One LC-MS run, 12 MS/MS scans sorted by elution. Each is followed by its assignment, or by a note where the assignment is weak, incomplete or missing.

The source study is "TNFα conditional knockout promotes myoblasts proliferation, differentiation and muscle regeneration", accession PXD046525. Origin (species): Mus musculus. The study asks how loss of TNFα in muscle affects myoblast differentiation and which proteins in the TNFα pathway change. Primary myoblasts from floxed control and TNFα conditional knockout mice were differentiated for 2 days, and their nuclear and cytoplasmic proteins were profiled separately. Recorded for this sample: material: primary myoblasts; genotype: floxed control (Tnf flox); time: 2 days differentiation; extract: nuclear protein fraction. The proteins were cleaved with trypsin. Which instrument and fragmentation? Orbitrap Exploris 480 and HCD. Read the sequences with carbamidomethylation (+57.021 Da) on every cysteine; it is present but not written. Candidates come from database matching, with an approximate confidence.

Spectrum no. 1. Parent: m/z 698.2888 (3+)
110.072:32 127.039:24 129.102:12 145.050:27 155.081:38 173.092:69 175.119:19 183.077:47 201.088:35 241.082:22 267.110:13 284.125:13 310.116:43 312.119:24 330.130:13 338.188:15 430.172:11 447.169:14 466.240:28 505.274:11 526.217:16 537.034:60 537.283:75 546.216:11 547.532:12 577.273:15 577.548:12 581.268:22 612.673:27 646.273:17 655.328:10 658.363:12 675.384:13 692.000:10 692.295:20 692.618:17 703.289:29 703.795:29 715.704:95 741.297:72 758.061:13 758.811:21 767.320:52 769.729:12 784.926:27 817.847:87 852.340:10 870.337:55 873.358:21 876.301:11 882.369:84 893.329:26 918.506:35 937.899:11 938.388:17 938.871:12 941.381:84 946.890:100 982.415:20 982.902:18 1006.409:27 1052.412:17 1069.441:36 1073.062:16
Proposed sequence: unknown

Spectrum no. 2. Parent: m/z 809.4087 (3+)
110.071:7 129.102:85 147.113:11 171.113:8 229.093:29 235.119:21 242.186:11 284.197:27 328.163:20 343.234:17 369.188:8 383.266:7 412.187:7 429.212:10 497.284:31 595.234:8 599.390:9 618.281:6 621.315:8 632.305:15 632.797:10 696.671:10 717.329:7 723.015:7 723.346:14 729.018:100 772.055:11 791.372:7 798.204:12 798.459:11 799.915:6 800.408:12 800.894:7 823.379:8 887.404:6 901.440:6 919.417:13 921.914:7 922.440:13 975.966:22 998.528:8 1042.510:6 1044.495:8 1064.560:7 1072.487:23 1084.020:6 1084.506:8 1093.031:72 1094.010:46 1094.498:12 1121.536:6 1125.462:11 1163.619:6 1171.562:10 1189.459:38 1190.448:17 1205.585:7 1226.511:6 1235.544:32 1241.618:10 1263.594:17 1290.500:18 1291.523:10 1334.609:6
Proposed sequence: IKPHLMSQEVPEDWDKQPVK with a sodium ion in place of a proton (+21.982 Da) (unlocalised), possible, 40%
Ions assigned:
110.071 7 Imm-H
129.102 85 y1-H2O
147.113 11 y1
171.113 8 unknown
229.093 29 unknown
235.119 21 unknown
242.186 11 b2
284.197 27 unknown
328.163 20 unknown
343.234 17 y3
369.188 8 unknown
383.266 7 unknown
412.187 7 unknown
429.212 10 unknown
497.284 31 unknown
595.234 8 unknown
599.390 9 y5
618.281 6 unknown
621.315 8 unknown
632.305 15 y10 2+
632.797 10 unknown
696.671 10 unknown
717.329 7 unknown
723.015 7 unknown
723.346 14 unknown
729.018 100 y18 3+
772.055 11 unknown
791.372 7 unknown
798.204 12 unknown
798.459 11 unknown
799.915 6 unknown
800.408 12 unknown
800.894 7 unknown
823.379 8 unknown
887.404 6 unknown
901.440 6 unknown
919.417 13 y15 2+
921.914 7 unknown
922.440 13 unknown
975.966 22 y16 2+
998.528 8 unknown
1042.510 6 b17 2+
1044.495 8 y17 2+
1064.560 7 b9
1072.487 23 unknown
1084.020 6 y18-H2O 2+
1084.506 8 y18-NH3 2+
1093.031 72 y18 2+
1094.010 46 unknown
1094.498 12 unknown
1121.536 6 unknown
1125.462 11 unknown
1163.619 6 b10
1171.562 10 unknown
1189.459 38 unknown
1190.448 17 unknown
1205.585 7 unknown
1226.511 6 unknown
1235.544 32 unknown
1241.618 10 unknown
1263.594 17 y10
1290.500 18 unknown
1291.523 10 unknown
1334.609 6 unknown

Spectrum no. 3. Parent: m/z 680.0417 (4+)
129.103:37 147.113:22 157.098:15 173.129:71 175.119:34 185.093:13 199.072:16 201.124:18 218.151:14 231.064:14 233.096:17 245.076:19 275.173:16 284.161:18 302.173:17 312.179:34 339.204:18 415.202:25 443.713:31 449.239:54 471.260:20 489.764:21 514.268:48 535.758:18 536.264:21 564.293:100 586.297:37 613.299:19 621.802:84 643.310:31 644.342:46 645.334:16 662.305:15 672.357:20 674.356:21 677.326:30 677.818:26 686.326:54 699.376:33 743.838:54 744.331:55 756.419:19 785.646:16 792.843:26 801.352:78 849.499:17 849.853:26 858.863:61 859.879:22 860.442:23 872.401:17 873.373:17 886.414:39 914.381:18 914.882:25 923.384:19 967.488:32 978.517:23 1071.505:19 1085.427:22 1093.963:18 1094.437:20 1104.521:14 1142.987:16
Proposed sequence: SLTMVEDNE[Dehydrated]DDDEDGEELLHHHR, unlikely, 25%; else SLTMVE[Dehydrated]DNEDDDEDGEELLHHHR, unlikely, 25%; else SLTMVED[Dehydrated]NEDDDEDGEELLHHHR, unlikely, 25%; else SLTMVEDNED[Dehydrated]DDEDGEELLHHHR, unlikely, 10%
Too few site-determining ions to place the modification firmly.
Ions assigned under the best match:
129.103 37 unknown
147.113 22 unknown
157.098 15 unknown
173.129 71 a2
175.119 34 y1
185.093 13 unknown
199.072 16 unknown
201.124 18 b2
218.151 14 unknown
231.064 14 DD internal
233.096 17 TM internal
245.076 19 ED internal
275.173 16 unknown
284.161 18 b3-H2O
302.173 17 b3
312.179 34 y2
339.204 18 unknown
415.202 25 b4-H2O
443.713 31 unknown
449.239 54 y3
471.260 20 y7 2+
489.764 21 unknown
514.268 48 b5-H2O
535.758 18 unknown
536.264 21 unknown
564.293 100 y9 2+
586.297 37 y4
613.299 19 y10-NH3 2+
621.802 84 y10 2+
643.310 31 b6-H2O
644.342 46 unknown
645.334 16 unknown
662.305 15 unknown
672.357 20 unknown
674.356 21 unknown
677.326 30 y11-H2O 2+
677.818 26 y11-NH3 2+
686.326 54 y11 2+
699.376 33 y5
743.838 54 y12 2+
744.331 55 unknown
756.419 19 unknown
785.646 16 unknown
792.843 26 y13-NH3 2+
801.352 78 y13 2+
849.499 17 unknown
849.853 26 y14-H2O 2+
858.863 61 y14 2+
859.879 22 unknown
860.442 23 unknown
872.401 17 unknown
873.373 17 b8-NH3
886.414 39 unknown
914.381 18 y15 2+
914.882 25 y15 2+ iso1
923.384 19 unknown
967.488 32 unknown
978.517 23 unknown
1071.505 19 unknown
1085.427 22 unknown
1093.963 18 unknown
1094.437 20 unknown
1104.521 14 unknown
1142.987 16 y19 2+

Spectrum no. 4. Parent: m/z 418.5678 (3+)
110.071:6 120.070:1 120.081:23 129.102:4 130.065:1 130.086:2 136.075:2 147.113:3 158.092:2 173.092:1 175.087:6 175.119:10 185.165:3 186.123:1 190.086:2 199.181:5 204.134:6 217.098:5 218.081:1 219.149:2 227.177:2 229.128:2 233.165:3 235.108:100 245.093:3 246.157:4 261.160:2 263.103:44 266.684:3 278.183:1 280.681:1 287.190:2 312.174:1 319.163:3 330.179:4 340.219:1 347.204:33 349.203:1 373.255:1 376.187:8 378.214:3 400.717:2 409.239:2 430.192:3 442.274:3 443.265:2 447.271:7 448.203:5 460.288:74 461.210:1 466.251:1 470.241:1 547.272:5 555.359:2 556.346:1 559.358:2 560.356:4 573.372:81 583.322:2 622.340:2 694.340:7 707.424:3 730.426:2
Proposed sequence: PLHVLFVEDGK, probable, 90%
Calculated mass: 1252.6816 Da | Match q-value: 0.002 | Order taken from the database: P1-V4
Ions assigned:
110.071 6 Imm-H
120.070 1 unknown
120.081 23 Imm-F
129.102 4 y1-H2O
130.065 1 unknown
130.086 2 y1-NH3
136.075 2 unknown
147.113 3 y1
158.092 2 unknown
173.092 1 unknown
175.087 6 unknown
175.119 10 unknown
185.165 3 unknown
186.123 1 y2-H2O
190.086 2 unknown
199.181 5 unknown
204.134 6 y2
217.098 5 unknown
218.081 1 unknown
219.149 2 unknown
227.177 2 unknown
229.128 2 unknown
233.165 3 unknown
235.108 100 unknown
245.093 3 unknown
246.157 4 unknown
261.160 2 unknown
263.103 44 unknown
266.684 3 unknown
278.183 1 unknown
280.681 1 b5 2+
287.190 2 unknown
312.174 1 unknown
319.163 3 y3
330.179 4 unknown
340.219 1 unknown
347.204 33 unknown
349.203 1 unknown
373.255 1 unknown
376.187 8 unknown
378.214 3 unknown
400.717 2 unknown
409.239 2 unknown
430.192 3 y4-H2O
442.274 3 unknown
443.265 2 unknown
447.271 7 b4
448.203 5 y4
460.288 74 unknown
461.210 1 unknown
466.251 1 unknown
470.241 1 unknown
547.272 5 y5
555.359 2 unknown
556.346 1 unknown
559.358 2 unknown
560.356 4 b5
573.372 81 unknown
583.322 2 unknown
622.340 2 unknown
694.340 7 y6
707.424 3 b6
730.426 2 unknown

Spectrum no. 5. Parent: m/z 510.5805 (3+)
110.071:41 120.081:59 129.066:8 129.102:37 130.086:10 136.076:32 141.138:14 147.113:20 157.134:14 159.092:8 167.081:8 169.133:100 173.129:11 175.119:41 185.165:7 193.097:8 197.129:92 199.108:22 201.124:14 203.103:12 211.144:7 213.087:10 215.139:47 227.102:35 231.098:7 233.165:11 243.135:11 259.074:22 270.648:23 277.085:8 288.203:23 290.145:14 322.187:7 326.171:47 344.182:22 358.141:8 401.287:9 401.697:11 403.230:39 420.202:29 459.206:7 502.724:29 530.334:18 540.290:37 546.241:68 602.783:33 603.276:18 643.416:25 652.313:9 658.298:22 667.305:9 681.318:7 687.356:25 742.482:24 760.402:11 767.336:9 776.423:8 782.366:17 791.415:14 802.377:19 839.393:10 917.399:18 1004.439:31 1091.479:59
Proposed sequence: [Delta:H(2)C(2)]-VAELSSDDFHLDR, probable, 85%
Calculated mass: 1528.7158 Da | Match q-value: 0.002 | Order taken from the database: V1-A2
Ions assigned:
110.071 41 Imm-H
120.081 59 Imm-F
129.066 8 unknown
129.102 37 unknown
130.086 10 unknown
136.076 32 unknown
141.138 14 unknown
147.113 20 unknown
157.134 14 unknown
159.092 8 unknown
167.081 8 unknown
169.133 100 a2
173.129 11 LS-CO internal
175.119 41 y1
185.165 7 unknown
193.097 8 unknown
197.129 92 b2
199.108 22 unknown
201.124 14 LS internal
203.103 12 unknown
211.144 7 unknown
213.087 10 unknown
215.139 47 EL-CO internal
227.102 35 unknown
231.098 7 unknown
233.165 11 unknown
243.135 11 EL internal
259.074 22 unknown
270.648 23 y4 2+
277.085 8 unknown
288.203 23 unknown
290.145 14 y2
322.187 7 unknown
326.171 47 b3
344.182 22 y5 2+
358.141 8 unknown
401.287 9 unknown
401.697 11 y6 2+
403.230 39 y3
420.202 29 unknown
459.206 7 y7 2+
502.724 29 y8 2+
530.334 18 unknown
540.290 37 y4
546.241 68 y9 2+
602.783 33 y10 2+
603.276 18 unknown
643.416 25 unknown
652.313 9 unknown
658.298 22 y11-H2O 2+
667.305 9 y11 2+
681.318 7 unknown
687.356 25 y5
742.482 24 unknown
760.402 11 unknown
767.336 9 unknown
776.423 8 unknown
782.366 17 unknown
791.415 14 unknown
802.377 19 y6
839.393 10 unknown
917.399 18 unknown
1004.439 31 y8
1091.479 59 y9

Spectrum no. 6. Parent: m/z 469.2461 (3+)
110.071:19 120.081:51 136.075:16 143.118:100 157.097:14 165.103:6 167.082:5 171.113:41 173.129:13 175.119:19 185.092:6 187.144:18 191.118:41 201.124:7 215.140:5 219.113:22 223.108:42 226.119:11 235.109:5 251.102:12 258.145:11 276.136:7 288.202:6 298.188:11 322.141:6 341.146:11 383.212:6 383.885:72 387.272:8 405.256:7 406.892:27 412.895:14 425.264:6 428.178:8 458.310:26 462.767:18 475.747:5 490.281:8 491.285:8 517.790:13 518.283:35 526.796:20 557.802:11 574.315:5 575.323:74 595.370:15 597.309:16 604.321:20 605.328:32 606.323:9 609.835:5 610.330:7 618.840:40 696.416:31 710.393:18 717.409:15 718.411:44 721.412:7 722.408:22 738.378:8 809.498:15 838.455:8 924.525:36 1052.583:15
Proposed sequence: SYAVFQLGDLHR, probable, 85%
Calculated mass: 1404.7150 Da | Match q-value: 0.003 | Order taken from the database: S1-Y2, V4-F5, G8-D9, L10-H11
Ions assigned:
110.071 19 Imm-H
120.081 51 Imm-F
136.075 16 Imm-Y
143.118 100 unknown
157.097 14 unknown
165.103 6 unknown
167.082 5 unknown
171.113 41 unknown
173.129 13 unknown
175.119 19 y1
185.092 6 unknown
187.144 18 unknown
191.118 41 unknown
201.124 7 unknown
215.140 5 unknown
219.113 22 unknown
223.108 42 a2
226.119 11 unknown
235.109 5 unknown
251.102 12 b2
258.145 11 unknown
276.136 7 unknown
288.202 6 unknown
298.188 11 unknown
322.141 6 b3
341.146 11 unknown
383.212 6 unknown
383.885 72 unknown
387.272 8 unknown
405.256 7 unknown
406.892 27 unknown
412.895 14 unknown
425.264 6 y3
428.178 8 unknown
458.310 26 unknown
462.767 18 unknown
475.747 5 unknown
490.281 8 unknown
491.285 8 unknown
517.790 13 unknown
518.283 35 unknown
526.796 20 unknown
557.802 11 unknown
574.315 5 unknown
575.323 74 unknown
595.370 15 unknown
597.309 16 y5
604.321 20 unknown
605.328 32 unknown
606.323 9 unknown
609.835 5 unknown
610.330 7 unknown
618.840 40 unknown
696.416 31 unknown
710.393 18 y6
717.409 15 unknown
718.411 44 unknown
721.412 7 unknown
722.408 22 unknown
738.378 8 unknown
809.498 15 unknown
838.455 8 y7
924.525 36 unknown
1052.583 15 unknown

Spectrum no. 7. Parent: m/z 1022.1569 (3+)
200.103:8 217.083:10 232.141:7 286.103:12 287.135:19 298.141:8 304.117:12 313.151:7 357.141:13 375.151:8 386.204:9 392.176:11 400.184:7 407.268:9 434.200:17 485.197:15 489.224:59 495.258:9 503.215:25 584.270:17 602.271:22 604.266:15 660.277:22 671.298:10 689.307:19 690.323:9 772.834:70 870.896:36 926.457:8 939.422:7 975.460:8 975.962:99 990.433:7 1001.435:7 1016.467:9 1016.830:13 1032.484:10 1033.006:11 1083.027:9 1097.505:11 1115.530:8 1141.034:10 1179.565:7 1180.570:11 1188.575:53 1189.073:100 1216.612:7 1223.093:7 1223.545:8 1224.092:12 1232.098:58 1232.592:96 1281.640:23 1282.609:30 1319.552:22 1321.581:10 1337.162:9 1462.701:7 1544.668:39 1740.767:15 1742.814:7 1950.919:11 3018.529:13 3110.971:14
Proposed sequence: SESAQVSPNTIPLPVPQPNTCKDN[Deamidated]GPCR, probable, 85%
Calculated mass: 3063.4390 Da | Order taken from the database: S1-E2, P8-N9, P12-L13, P14-V15, P16-Q17, P18-N24, G25-R28
Ions assigned:
200.103 8 AQ internal
217.083 10 b2
232.141 7 unknown
286.103 12 b3-H2O
287.135 19 SAQ internal
298.141 8 unknown
304.117 12 b3
313.151 7 PNT internal
357.141 13 b4-H2O
375.151 8 b4
386.204 9 SAQV internal
392.176 11 unknown
400.184 7 SPNT internal
407.268 9 PLPV internal
434.200 17 unknown
485.197 15 b5-H2O
489.224 59 y4
495.258 9 unknown
503.215 25 b5
584.270 17 b6-H2O
602.271 22 b6
604.266 15 unknown
660.277 22 y11 2+
671.298 10 b7-H2O
689.307 19 b7
690.323 9 unknown
772.834 70 y13 2+
870.896 36 y15 2+
926.457 8 unknown
939.422 7 unknown
975.460 8 unknown
975.962 99 y17 2+
990.433 7 unknown
1001.435 7 b10
1016.467 9 parent-NH3 3+
1016.830 13 unknown
1032.484 10 y18 2+
1033.006 11 unknown
1083.027 9 y19 2+
1097.505 11 b11-NH3
1115.530 8 unknown
1141.034 10 unknown
1179.565 7 y21-H2O 2+
1180.570 11 unknown
1188.575 53 y21 2+
1189.073 100 y21 2+ iso1
1216.612 7 unknown
1223.093 7 y22-H2O 2+
1223.545 8 unknown
1224.092 12 unknown
1232.098 58 y22 2+
1232.592 96 y22 2+ iso1
1281.640 23 y23 2+
1282.609 30 unknown
1319.552 22 y11
1321.581 10 unknown
1337.162 9 y24-NH3 2+
1462.701 7 unknown
1544.668 39 y13
1740.767 15 y15
1742.814 7 unknown
1950.919 11 y17
3018.529 13 unknown
3110.971 14 unknown

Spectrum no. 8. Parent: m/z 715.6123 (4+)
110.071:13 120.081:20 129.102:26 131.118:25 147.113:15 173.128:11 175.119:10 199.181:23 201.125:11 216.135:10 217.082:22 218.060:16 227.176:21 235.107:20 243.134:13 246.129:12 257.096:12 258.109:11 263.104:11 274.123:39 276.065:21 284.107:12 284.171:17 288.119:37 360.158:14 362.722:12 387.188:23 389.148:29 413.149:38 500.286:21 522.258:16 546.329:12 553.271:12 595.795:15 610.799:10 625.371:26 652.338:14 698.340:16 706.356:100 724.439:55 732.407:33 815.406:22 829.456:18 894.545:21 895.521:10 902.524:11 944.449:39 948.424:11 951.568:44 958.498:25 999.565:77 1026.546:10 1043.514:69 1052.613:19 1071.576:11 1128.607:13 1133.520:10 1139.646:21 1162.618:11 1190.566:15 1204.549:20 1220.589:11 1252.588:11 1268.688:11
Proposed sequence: ICDFSN[Deamidated]ASKPQTIQESTGGIVEVLHK, likely, 70%; else ICDFSNASKPQ[Deamidated]TIQESTGGIVEVLHK, unlikely, 10%; else ICDFSNASKPQTIQ[Deamidated]ESTGGIVEVLHK, unlikely, 10%
Too few site-determining ions to place the modification firmly.
Ions assigned under the best match:
110.071 13 Imm-H
120.081 20 Imm-F
129.102 26 y1-H2O
131.118 25 unknown
147.113 15 y1
173.128 11 unknown
175.119 10 unknown
199.181 23 unknown
201.125 11 unknown
216.135 10 unknown
217.082 22 unknown
218.060 16 unknown
227.176 21 unknown
235.107 20 unknown
243.134 13 unknown
246.129 12 a2
257.096 12 unknown
258.109 11 unknown
263.104 11 unknown
274.123 39 b2
276.065 21 unknown
284.107 12 unknown
284.171 17 y2
288.119 37 unknown
360.158 14 unknown
362.722 12 y6 2+
387.188 23 unknown
389.148 29 b3
413.149 38 unknown
500.286 21 unknown
522.258 16 unknown
546.329 12 unknown
553.271 12 unknown
595.795 15 unknown
610.799 10 unknown
625.371 26 y5
652.338 14 unknown
698.340 16 unknown
706.356 100 unknown
724.439 55 y6
732.407 33 unknown
815.406 22 unknown
829.456 18 unknown
894.545 21 y8
895.521 10 unknown
902.524 11 unknown
944.449 39 unknown
948.424 11 unknown
951.568 44 y9
958.498 25 unknown
999.565 77 unknown
1026.546 10 unknown
1043.514 69 unknown
1052.613 19 y10
1071.576 11 unknown
1128.607 13 unknown
1133.520 10 unknown
1139.646 21 y11
1162.618 11 y22 2+
1190.566 15 unknown
1204.549 20 unknown
1220.589 11 unknown
1252.588 11 unknown
1268.688 11 y12

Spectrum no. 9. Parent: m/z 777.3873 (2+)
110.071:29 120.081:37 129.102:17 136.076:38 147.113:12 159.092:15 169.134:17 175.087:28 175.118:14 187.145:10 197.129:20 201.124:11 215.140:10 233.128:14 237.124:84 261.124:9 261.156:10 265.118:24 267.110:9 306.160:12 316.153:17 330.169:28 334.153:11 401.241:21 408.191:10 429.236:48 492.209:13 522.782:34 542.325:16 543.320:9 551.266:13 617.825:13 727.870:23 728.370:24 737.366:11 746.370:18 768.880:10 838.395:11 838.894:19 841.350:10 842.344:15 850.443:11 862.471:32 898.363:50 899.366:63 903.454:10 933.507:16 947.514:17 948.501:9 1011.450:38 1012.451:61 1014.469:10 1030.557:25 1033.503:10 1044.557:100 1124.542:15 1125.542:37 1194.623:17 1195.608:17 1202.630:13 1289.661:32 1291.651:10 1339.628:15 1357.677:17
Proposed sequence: TYSGTPPISVSWMK, confident, 99%
Calculated mass: 1552.7596 Da | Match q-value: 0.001 | Order taken from the database: T1-Y2, G4-T5, S9-V10, S11-M13
Ions assigned:
110.071 29 unknown
120.081 37 unknown
129.102 17 y1-H2O
136.076 38 Imm-Y
147.113 12 y1
159.092 15 Imm-W
169.134 17 unknown
175.087 28 unknown
175.118 14 unknown
187.145 10 unknown
197.129 20 unknown
201.124 11 unknown
215.140 10 unknown
233.128 14 unknown
237.124 84 a2
261.124 9 y2-NH3
261.156 10 unknown
265.118 24 b2
267.110 9 unknown
306.160 12 unknown
316.153 17 unknown
330.169 28 unknown
334.153 11 unknown
401.241 21 unknown
408.191 10 unknown
429.236 48 unknown
492.209 13 b5-H2O
522.782 34 y9 2+
542.325 16 unknown
543.320 9 unknown
551.266 13 y4
617.825 13 unknown
727.870 23 unknown
728.370 24 unknown
737.366 11 y6
746.370 18 unknown
768.880 10 parent-NH3 2+
838.395 11 unknown
838.894 19 unknown
841.350 10 unknown
842.344 15 unknown
850.443 11 y7
862.471 32 unknown
898.363 50 unknown
899.366 63 unknown
903.454 10 unknown
933.507 16 unknown
947.514 17 unknown
948.501 9 unknown
1011.450 38 unknown
1012.451 61 unknown
1014.469 10 unknown
1030.557 25 unknown
1033.503 10 unknown
1044.557 100 y9
1124.542 15 unknown
1125.542 37 unknown
1194.623 17 unknown
1195.608 17 unknown
1202.630 13 y11
1289.661 32 y12
1291.651 10 unknown
1339.628 15 unknown
1357.677 17 unknown

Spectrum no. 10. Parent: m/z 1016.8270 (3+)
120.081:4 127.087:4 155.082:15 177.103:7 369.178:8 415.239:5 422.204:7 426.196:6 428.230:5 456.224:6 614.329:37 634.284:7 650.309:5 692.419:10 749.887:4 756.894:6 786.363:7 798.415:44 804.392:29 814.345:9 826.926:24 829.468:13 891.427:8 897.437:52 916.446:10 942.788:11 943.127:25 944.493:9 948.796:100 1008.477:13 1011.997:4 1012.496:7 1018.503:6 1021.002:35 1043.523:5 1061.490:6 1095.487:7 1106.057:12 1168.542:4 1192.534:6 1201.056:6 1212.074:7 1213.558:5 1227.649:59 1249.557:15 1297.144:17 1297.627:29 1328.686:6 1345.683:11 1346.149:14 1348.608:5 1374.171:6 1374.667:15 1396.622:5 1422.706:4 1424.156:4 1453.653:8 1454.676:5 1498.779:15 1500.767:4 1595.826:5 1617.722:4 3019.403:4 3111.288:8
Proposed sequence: GFPGPP[Oxidation]GPDGLP[Oxidation]GSMGPP[Oxidation]GTPSVDHGFLVTR, unlikely, 35%
Ions assigned:
120.081 4 Imm-F
127.087 4 PG-CO internal
155.082 15 PG internal
177.103 7 a2
369.178 8 PP[Oxidation]GT internal
415.239 5 y7 2+
422.204 7 PGPP[Oxidation]G internal
426.196 6 unknown
428.230 5 a5
456.224 6 b5
614.329 37 y11 2+
634.284 7 unknown
650.309 5 unknown
692.419 10 y6
749.887 4 y14 2+
756.894 6 unknown
786.363 7 unknown
798.415 44 y15 2+
804.392 29 unknown
814.345 9 unknown
826.926 24 y16 2+
829.468 13 y7
891.427 8 unknown
897.437 52 unknown
916.446 10 y28 3+
942.788 11 unknown
943.127 25 unknown
944.493 9 y8
948.796 100 y29 3+
1008.477 13 b11
1011.997 4 y20-H2O 2+
1012.496 7 y20-NH3 2+
1018.503 6 unknown
1021.002 35 y20 2+
1043.523 5 unknown
1061.490 6 unknown
1095.487 7 unknown
1106.057 12 y22 2+
1168.542 4 unknown
1192.534 6 unknown
1201.056 6 unknown
1212.074 7 y24 2+
1213.558 5 unknown
1227.649 59 y11
1249.557 15 unknown
1297.144 17 y26 2+
1297.627 29 unknown
1328.686 6 y12
1345.683 11 unknown
1346.149 14 unknown
1348.608 5 unknown
1374.171 6 y28 2+
1374.667 15 y28 2+ iso1
1396.622 5 b15
1422.706 4 y29 2+
1424.156 4 unknown
1453.653 8 b16
1454.676 5 unknown
1498.779 15 y14
1500.767 4 unknown
1595.826 5 y15
1617.722 4 unknown
3019.403 4 unknown
3111.288 8 unknown

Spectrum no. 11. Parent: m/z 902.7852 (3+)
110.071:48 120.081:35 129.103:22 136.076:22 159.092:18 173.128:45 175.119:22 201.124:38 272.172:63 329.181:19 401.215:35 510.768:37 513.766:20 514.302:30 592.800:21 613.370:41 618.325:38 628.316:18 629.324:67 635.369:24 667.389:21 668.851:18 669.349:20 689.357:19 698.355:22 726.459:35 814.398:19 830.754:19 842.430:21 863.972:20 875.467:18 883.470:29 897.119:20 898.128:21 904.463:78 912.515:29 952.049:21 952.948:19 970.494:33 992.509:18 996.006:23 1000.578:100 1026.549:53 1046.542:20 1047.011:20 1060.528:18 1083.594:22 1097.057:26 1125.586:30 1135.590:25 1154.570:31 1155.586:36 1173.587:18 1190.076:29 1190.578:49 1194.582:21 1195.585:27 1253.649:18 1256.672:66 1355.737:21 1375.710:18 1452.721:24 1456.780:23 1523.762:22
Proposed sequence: unknown

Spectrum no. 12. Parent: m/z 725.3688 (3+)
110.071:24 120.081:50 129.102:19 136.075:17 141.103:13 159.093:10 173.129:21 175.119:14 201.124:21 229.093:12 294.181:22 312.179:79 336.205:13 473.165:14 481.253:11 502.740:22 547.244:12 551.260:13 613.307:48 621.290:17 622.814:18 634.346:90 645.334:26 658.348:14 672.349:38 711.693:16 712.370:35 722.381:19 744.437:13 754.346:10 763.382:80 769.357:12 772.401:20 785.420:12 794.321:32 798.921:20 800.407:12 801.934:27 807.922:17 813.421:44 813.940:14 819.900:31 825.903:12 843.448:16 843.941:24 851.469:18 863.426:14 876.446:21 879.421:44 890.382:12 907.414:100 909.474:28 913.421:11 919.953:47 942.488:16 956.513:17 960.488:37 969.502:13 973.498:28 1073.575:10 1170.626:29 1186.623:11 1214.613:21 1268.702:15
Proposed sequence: no confident match